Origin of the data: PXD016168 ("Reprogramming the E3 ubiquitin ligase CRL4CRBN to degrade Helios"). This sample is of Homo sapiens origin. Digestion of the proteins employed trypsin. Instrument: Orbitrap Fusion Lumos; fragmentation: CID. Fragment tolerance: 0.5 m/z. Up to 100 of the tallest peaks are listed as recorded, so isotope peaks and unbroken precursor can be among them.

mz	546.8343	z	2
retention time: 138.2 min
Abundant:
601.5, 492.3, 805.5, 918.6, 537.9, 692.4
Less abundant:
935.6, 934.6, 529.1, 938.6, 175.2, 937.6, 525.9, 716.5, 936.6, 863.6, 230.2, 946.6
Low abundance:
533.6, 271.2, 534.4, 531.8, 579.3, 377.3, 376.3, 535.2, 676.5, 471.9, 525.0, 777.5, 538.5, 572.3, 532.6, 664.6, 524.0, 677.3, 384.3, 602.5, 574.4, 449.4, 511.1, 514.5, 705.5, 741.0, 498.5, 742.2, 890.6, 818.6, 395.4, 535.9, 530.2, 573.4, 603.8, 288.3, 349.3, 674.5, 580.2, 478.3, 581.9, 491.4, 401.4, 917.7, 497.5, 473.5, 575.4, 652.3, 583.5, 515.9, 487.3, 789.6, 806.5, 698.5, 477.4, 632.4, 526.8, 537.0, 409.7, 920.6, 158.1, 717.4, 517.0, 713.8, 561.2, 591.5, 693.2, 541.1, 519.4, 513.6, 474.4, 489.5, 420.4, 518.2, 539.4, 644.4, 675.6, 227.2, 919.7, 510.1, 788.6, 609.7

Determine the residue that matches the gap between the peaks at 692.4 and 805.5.
For a gap of 113.1, the match is leucine or isoleucine (L/I), with residue mass 113.1.

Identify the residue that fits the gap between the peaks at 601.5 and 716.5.
With a residue mass of 115.0, aspartate (D) matches the gap of 115.0.

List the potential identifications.
(tmt)-FDSLLLR
Probability: 99%
Close rivals: none close

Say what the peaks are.
175.2 y1; 271.2 y2-NH3; 288.3 y2; 349.3 a1; 377.3 b1; 384.3 y3-NH3; 401.4 y3; 492.3 b2; 514.5 y4; 537.9 prec-H2O 2+; 579.3 b3; 580.2 b3 M+1; 583.5 y5-H2O; 601.5 y5; 602.5 y5 M+1; 674.5 b4-H2O; 675.6 b4-H2O M+1; 692.4 b4; 693.2 b4 M+1; 698.5 y6-H2O; 716.5 y6; 717.4 y6 M+1; 777.5 a5; 805.5 b5; 806.5 b5 M+1; 890.6 a6; 918.6 b6; 919.7 b6 M+1